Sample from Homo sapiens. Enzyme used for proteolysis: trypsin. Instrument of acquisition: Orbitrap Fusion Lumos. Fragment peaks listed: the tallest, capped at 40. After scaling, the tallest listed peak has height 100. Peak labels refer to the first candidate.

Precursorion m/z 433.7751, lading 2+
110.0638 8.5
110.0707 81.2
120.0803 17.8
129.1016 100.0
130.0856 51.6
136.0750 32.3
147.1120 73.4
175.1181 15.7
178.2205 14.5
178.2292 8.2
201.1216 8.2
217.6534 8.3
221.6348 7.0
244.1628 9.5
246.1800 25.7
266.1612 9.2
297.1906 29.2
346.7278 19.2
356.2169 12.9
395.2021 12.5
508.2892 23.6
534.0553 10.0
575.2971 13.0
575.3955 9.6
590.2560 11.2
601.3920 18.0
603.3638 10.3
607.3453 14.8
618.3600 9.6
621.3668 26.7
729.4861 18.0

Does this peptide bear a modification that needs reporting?
No, none.

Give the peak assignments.
147.1120 is y1 | 246.1800 is y2 | 601.3920 is y5 | 729.4861 is y6 | 266.1612 is b2 | 395.2021 is b3 | 508.2892 is b4 | 621.3668 is b5 | 129.1016 is y1-H2O | 130.0856 is y1-NH3 | 603.3638 is b5-H2O | 356.2169 is internal EII | 110.0707 is imm H

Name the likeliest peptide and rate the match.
{"HKEIIVK": "99%"}

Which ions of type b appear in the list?
b2, b3, b4 and b5.